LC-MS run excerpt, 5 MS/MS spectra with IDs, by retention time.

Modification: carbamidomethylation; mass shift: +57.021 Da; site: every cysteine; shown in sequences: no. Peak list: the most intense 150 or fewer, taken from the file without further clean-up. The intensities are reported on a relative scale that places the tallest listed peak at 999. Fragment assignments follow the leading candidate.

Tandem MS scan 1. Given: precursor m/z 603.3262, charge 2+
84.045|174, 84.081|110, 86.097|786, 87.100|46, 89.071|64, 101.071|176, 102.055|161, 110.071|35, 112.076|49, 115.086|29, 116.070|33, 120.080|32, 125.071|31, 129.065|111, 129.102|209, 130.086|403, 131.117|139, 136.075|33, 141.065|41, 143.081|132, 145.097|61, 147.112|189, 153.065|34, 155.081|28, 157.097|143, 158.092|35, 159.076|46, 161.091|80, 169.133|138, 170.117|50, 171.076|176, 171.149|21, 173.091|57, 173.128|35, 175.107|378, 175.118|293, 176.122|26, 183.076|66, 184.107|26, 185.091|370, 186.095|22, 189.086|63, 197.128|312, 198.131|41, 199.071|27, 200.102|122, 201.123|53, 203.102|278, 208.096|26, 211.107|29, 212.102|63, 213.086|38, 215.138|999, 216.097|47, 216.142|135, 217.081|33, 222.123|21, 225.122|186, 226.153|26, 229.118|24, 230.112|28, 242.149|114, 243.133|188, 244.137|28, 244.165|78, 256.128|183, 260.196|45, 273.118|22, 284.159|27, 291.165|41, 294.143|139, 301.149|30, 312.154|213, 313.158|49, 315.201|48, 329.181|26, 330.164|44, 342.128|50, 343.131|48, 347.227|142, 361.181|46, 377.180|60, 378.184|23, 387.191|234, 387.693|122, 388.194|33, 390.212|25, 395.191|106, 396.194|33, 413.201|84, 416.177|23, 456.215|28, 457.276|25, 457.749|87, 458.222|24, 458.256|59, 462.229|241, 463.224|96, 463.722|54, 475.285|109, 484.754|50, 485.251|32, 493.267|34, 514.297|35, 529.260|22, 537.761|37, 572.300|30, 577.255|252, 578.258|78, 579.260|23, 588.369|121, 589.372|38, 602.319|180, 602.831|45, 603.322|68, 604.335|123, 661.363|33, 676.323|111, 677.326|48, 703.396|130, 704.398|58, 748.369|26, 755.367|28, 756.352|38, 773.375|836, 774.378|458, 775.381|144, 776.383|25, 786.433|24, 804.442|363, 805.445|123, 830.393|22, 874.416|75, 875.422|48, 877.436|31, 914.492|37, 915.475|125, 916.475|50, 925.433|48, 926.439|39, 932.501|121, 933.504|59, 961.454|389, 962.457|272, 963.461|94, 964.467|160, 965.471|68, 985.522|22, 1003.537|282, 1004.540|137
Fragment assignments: 147.11 y1, 260.20 y2, 347.23 y3, 475.29 y4, 588.37 y5, 703.40 y6, 804.44 y7, 932.50 y8, 1003.54 y9, 203.10 b2, 129.10 y1-H2O, 130.09 y1-NH3, 457.28 y4-H2O, 786.43 y7-H2O, 914.49 y8-H2O, 915.48 y8-NH3, 457.75 y8-H2O(2+), 985.52 y9-H2O, 493.27 y9-H2O(2+), 185.09 b2-H2O, 256.13 b3-H2O, 175.11 a2, 603.32 parent(2+), 301.15 int TAQ, 329.18 int IQS, 416.18 int AQTD, 458.22 int QTDI, 84.05 imm. Q-NH3, 84.08 imm. K-NH3, 86.10 imm. L/I, 101.07 imm. Q, 87.10 imm. L/I+i, 186.10 b2-H2O+i, 589.37 y5+i, 704.40 y6+i, 805.45 y7+i, 916.48 y8-NH3+i, 933.50 y8+i, 1004.54 y9+i
Peptide call: TTAQTDIQSLK, fairly confident
Formula: C50H88N14O20 | Precursor neutral mass: 1204.638 Da | Residues the ladder does not order: none
Probable co-eluting peptide: EISTPVDTADR (2+, m/z 602.30): 175.12 y1, 243.13 b2, 330.16 b3, 361.18 y3, 462.23 y4, 577.26 y5, 676.32 y6, 773.38 y7, 961.45 y9

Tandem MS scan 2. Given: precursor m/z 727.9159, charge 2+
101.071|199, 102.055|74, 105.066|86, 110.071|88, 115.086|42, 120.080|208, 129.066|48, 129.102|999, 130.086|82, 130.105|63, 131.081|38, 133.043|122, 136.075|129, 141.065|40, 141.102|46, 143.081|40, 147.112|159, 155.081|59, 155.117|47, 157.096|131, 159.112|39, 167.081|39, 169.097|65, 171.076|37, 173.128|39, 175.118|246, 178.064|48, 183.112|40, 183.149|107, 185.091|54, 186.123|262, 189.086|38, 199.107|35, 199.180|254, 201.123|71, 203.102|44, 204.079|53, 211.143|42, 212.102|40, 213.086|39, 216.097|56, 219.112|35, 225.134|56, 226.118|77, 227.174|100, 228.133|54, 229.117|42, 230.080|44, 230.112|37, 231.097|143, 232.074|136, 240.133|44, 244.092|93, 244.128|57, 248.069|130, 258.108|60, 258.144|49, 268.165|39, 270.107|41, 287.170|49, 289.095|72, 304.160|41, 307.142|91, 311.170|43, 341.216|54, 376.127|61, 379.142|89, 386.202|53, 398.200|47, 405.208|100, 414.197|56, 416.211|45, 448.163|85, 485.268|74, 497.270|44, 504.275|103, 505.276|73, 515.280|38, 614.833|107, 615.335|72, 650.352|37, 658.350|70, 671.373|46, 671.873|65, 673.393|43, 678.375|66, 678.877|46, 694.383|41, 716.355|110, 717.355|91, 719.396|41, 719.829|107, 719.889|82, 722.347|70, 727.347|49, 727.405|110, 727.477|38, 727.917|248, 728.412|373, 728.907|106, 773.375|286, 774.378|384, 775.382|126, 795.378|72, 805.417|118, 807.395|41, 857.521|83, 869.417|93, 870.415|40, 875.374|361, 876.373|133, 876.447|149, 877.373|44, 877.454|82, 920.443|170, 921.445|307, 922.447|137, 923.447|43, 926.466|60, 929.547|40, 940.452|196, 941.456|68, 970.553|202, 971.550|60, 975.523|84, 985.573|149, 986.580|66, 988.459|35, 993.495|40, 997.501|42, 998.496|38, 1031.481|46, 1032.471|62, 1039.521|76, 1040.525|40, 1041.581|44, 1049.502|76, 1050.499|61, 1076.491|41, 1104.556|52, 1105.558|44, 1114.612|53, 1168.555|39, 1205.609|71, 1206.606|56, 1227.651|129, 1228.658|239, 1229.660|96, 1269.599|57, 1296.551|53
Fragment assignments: 147.11 y1, 673.39 y5, 857.52 y7, 985.57 y9, 1114.61 y10, 1228.66 y11, 614.83 y11(2+), 671.37 y12(2+), 227.17 b2, 341.22 b3, 129.10 y1-H2O, 130.09 y1-NH3, 258.14 y2-H2O, 386.20 y3-H2O, 199.18 a2, 719.40 parent-NH3(2+), 727.92 parent(2+), 101.07 imm. Q, 102.06 imm. E, 130.11 y1-H2O+i, 615.34 y11(2+)+i, 671.87 y12(2+)+i, 728.41 parent(2+)+i, 986.58 y9+i, 1229.66 y11+i
Peptide call: IINEGAAILRQEK, fairly confident
Formula: C63H111N19O20 | Precursor neutral mass: 1453.817 Da | Residues the ladder does not order: G5-A6, A7-I8, L9-E12
Probable co-eluting peptide: GVSCQFGPDVTER (2+, m/z 726.33): 157.10 b2, 175.12 y1, 244.13 b3, 304.16 y2, 405.21 y3, 504.28 y4, 716.36 y6, 773.38 y7, 920.44 y8

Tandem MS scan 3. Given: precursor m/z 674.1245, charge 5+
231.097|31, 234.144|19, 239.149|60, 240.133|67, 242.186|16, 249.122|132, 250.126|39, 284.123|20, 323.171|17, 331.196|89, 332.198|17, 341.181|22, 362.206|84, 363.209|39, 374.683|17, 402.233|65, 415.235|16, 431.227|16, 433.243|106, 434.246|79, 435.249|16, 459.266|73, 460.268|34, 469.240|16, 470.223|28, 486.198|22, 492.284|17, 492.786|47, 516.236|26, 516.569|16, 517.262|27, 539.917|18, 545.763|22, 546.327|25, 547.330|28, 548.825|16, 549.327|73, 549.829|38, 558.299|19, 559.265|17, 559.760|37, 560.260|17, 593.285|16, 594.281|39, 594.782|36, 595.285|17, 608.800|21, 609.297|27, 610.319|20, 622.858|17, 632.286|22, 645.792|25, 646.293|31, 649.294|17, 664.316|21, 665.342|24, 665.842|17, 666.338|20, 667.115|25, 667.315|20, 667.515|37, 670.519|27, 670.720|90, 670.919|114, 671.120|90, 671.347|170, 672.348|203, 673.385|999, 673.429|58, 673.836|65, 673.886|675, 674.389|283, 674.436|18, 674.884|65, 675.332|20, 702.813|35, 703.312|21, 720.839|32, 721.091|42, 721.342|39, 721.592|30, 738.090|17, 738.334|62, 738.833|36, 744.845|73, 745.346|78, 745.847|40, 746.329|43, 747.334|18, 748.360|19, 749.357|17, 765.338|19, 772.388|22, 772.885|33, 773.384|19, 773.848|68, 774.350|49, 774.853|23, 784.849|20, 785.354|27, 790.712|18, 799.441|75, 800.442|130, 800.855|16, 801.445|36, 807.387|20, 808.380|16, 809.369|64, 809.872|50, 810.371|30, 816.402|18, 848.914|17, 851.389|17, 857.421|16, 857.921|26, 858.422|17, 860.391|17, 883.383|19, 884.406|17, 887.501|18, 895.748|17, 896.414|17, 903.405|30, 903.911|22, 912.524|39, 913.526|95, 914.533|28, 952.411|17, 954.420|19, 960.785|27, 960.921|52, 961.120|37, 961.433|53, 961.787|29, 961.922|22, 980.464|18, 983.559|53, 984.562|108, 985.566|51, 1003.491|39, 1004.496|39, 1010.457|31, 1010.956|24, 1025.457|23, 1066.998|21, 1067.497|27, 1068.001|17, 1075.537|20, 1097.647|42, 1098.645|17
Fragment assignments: 234.14 y2, 331.20 y3, 402.23 y4, 517.26 y5, 632.29 y6, 746.33 y7, 883.38 y8, 954.42 y9, 1025.46 y10, 645.79 y12(2+), 702.81 y13(2+), 738.33 y14(2+), 773.85 y15(2+), 516.24 y15(3+), 809.37 y16(2+), 539.92 y16(3+), 903.41 y18(2+), 960.92 y19(2+), 1010.46 y20(2+), 1067.00 y21(2+), 960.79 y28(3+), 765.34 y15-NH3(2+), 800.86 y16-NH3(2+), 952.41 y19-NH3(2+), 239.15 b2-H2O, 240.13 b2-NH3, 341.18 b3-NH3, 469.24 b4-H2O, 470.22 b4-NH3, 980.46 b9-H2O, 559.27 b10-H2O(2+), 559.76 b10-NH3(2+), 608.80 b11-H2O(2+), 609.30 b11-NH3(2+), 665.34 b12-H2O(2+), 772.39 b14-H2O(2+), 772.89 b14-NH3(2+), 816.40 b15-NH3(2+), 670.52 parent-H2O(5+), 670.72 parent-NH3(5+), 284.12 int DAP, 649.29 int PVDEAH, 332.20 y3+i, 516.57 y15(3+)+i, 560.26 b10-NH3(2+)+i, 646.29 y12(2+)+i, 665.84 b12-H2O(2+)+i, 666.34 b12-H2O(2+)+2i, 670.92 parent-NH3(5+)+i, 671.12 parent-NH3(5+)+2i, 703.31 y13(2+)+i, 738.83 y14(2+)+i, 747.33 y7+i, 773.38 b14-NH3(2+)+i, 774.35 y15(2+)+i, 774.85 y15(2+)+2i, 809.87 y16(2+)+i, 810.37 y16(2+)+2i, 903.91 y18(2+)+i, 961.12 y28(3+)+i, 1010.96 y20(2+)+i, 1067.50 y21(2+)+i, 1068.00 y21(2+)+2i
Peptide call: QKTEPVDEAHVLVDSTAAANHQAAHNDDAPSK, confident
Formula: C140H220N44O53 | Protein match: Kinectin 1 (KTN1, A0A671USX8) | Species: Sparus aurata | Precursor neutral mass: 3365.586 Da | Residues the ladder does not order: Q1-E4, P5-V11, S15-T16, H21-Q22, S31-K32

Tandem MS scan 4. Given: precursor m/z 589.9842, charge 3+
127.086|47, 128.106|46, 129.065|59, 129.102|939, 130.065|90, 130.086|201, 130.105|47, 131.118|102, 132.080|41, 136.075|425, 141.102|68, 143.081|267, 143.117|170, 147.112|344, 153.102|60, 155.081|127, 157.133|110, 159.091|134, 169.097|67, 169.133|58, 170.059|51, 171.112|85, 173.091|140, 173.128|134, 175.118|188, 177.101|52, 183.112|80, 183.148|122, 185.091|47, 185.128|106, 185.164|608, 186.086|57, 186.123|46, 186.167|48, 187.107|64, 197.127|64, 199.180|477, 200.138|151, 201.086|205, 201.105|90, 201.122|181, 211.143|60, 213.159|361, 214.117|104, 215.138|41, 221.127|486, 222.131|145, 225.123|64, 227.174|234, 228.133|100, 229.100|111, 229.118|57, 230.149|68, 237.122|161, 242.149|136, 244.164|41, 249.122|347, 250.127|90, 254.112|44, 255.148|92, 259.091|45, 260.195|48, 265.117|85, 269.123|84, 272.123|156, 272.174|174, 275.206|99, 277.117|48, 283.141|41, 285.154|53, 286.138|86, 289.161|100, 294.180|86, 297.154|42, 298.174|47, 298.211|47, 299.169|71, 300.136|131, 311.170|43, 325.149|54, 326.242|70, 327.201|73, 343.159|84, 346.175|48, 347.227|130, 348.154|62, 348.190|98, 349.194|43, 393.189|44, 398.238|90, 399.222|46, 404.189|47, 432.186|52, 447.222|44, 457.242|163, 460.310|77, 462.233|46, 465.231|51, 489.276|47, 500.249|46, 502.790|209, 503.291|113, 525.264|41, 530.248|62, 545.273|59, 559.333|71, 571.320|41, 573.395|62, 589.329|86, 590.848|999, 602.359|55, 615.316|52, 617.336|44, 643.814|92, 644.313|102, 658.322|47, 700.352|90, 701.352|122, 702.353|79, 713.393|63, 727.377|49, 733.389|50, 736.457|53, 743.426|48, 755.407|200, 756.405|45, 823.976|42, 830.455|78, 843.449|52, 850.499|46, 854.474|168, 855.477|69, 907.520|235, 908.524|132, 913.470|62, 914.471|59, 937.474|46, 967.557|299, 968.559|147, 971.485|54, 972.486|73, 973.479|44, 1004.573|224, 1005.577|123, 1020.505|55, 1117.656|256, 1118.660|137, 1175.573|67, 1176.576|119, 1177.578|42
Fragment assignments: 147.11 y1, 260.20 y2, 347.23 y3, 460.31 y4, 573.40 y5, 736.46 y6, 850.50 y7, 907.52 y8, 1004.57 y9, 502.79 y9(2+), 201.12 b2, 465.23 b4, 129.10 y1-H2O, 130.09 y1-NH3, 183.11 b2-H2O, 346.18 b3-H2O, 447.22 b4-H2O, 173.13 a2, 136.08 imm. Y, 130.11 y1-H2O+i, 503.29 y9(2+)+i, 908.52 y8+i, 1005.58 y9+i
Peptide call: VTYTPMAPGNYLISIK, confident
Formula: C82H130N18O23S | Protein match: Filamin A (flna, A0A671TIY6) | Species: Sparus aurata | Precursor neutral mass: 1766.931 Da | Residues the ladder does not order: V1-T2, Y3-T4, P5-A7

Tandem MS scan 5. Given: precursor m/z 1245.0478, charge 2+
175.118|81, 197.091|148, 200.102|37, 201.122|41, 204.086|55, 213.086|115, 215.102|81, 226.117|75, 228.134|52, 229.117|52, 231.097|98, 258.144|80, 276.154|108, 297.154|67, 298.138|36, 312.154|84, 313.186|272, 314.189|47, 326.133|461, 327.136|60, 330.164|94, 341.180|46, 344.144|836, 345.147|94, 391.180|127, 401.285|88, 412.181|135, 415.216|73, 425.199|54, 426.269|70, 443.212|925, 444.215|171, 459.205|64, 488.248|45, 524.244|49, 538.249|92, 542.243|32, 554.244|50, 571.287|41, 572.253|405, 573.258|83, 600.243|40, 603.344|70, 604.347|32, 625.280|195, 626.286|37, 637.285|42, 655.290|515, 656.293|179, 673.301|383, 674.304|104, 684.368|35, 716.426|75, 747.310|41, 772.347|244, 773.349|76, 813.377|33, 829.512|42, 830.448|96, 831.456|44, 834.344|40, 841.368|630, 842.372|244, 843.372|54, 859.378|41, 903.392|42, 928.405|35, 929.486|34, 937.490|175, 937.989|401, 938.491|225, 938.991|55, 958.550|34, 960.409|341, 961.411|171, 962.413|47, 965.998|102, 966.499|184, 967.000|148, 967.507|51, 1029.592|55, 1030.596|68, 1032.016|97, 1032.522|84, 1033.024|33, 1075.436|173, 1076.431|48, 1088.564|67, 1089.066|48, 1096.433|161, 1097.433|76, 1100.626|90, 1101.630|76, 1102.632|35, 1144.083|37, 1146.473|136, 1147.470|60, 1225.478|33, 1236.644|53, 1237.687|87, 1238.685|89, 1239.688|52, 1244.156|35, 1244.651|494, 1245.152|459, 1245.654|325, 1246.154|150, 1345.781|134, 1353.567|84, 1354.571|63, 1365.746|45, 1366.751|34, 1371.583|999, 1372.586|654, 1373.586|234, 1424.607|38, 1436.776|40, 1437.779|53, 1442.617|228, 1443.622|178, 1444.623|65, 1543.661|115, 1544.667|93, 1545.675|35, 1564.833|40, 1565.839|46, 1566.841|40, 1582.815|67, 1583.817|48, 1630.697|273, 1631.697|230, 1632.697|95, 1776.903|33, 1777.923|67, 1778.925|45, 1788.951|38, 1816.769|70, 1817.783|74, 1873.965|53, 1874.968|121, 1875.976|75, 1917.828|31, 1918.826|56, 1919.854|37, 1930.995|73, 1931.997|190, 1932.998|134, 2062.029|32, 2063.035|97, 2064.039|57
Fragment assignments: 276.15 y2, 391.18 y3, 538.25 y4, 625.28 y5, 772.35 y6, 903.39 y7, 960.41 y8, 1075.44 y9, 1146.47 y10, 1371.58 y12, 1442.62 y13, 1543.66 y14, 1630.70 y15, 1816.77 y16, 1917.83 y17, 215.10 b2, 344.14 b3, 443.21 b4, 572.25 b5, 673.30 b6, 859.38 b7, 258.14 y2-H2O, 1353.57 y12-H2O, 1424.61 y13-H2O, 197.09 b2-H2O, 326.13 b3-H2O, 425.20 b4-H2O, 554.24 b5-H2O, 655.29 b6-H2O, 841.37 b7-H2O, 928.41 b8-H2O, 415.22 a4, 200.10 int QA, 201.12 int EV-CO, 213.09 int TE-H2O, 226.12 int PQ, 229.12 int EV, 231.10 int TE, 297.15 int APQ, 312.15 int TEV-H2O, 330.16 int TEV, 412.18 int PQAD, 459.21 int TEVE, 600.24 int PQADGM, 327.14 b3-H2O+i, 345.15 b3+i, 444.22 b4+i, 573.26 b5+i, 626.29 y5+i, 656.29 b6-H2O+i, 674.30 b6+i, 773.35 y6+i, 842.37 b7-H2O+i, 843.37 b7-H2O+2i, 961.41 y8+i, 962.41 y8+2i, 1076.43 y9+i, 1147.47 y10+i, 1354.57 y12-H2O+i, 1372.59 y12+i, 1373.59 y12+2i, 1443.62 y13+i, 1444.62 y13+2i, 1544.67 y14+i, 1545.68 y14+2i, 1631.70 y15+i, 1632.70 y15+2i, 1817.78 y16+i, 1918.83 y17+i
Peptide call: [Acetyl]-ATEVETWSTAPQADGMFSFDEK, confident
Formula: C109H157N25O40S | Protein match: Programmed cell death protein 4 (pdcd4a, A0A671X7B3) | Species: Sparus aurata | Precursor neutral mass: 2488.081 Da | Residues the ladder does not order: A1-T2, P11-Q12, E21-K22
Probable co-eluting peptide: IAQIMGPPDQAQHAAEIISDLLR (2+, m/z 1244.16): 175.12 y1, 313.19 b3, 401.29 y3, 426.27 b4, 603.34 y5, 716.43 y6, 829.51 y7, 958.55 y8, 1029.59 y9, 1100.63 y10, 1237.69 y11, 1365.75 y12, 1436.78 y13, 1564.83 y14, 1873.97 y17, 1931.00 y18, 2062.03 y19

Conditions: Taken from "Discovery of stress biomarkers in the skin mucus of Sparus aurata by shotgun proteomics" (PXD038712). Source organism: Sparus aurata. Experimental condition: material: skin mucus; treatment: hypoxia. The digest was prepared with trypsin. Which instrument? Q Exactive.